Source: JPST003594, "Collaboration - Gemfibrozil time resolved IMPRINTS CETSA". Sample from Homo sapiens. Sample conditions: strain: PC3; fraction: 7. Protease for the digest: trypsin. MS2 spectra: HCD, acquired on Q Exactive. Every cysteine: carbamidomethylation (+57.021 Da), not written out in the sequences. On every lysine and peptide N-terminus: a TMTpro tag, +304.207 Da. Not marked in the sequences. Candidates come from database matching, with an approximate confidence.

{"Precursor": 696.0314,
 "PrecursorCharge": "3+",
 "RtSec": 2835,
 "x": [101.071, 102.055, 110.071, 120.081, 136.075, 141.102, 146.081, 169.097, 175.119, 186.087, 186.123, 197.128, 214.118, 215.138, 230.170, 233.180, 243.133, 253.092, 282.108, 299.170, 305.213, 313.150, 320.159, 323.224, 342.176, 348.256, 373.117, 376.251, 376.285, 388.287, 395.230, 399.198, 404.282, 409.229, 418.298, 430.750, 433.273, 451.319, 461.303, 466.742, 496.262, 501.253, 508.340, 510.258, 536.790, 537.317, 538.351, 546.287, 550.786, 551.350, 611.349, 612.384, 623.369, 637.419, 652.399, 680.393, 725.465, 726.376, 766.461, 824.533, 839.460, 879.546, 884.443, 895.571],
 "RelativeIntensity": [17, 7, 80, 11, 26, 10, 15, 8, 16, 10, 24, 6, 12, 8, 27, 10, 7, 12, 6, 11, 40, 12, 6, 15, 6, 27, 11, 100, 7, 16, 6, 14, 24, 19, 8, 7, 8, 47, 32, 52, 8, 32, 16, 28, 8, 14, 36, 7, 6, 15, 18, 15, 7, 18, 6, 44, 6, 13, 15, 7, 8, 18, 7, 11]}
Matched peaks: y1 +K 451.319, y2 +C 611.349, y3 +N[Deamidated] 726.376, y4 +L 839.460, b1 +V 404.282, b2 +F 551.350, b3 +E 680.393, b4^2 +H 409.229, b5^2 +D 466.742, b6^2 +S 510.258, b6-H2O^2 501.253, b7-H2O^2 550.786, a1 376.285, a3 652.399, immonium E 102.055, immonium H 110.071, immonium F 120.081, intact tag 305.213
Best hit: VFEHDSVELN[Deamidated]CK, 99%
Modified residues: deamidation on N10
Elemental formula: C79[13C]14H146N18[15N]4O29S
Share of listed intensity explained: 40%
Protein: S-formylglutathione hydrolase (ESD, P10768)
Taxon: Homo sapiens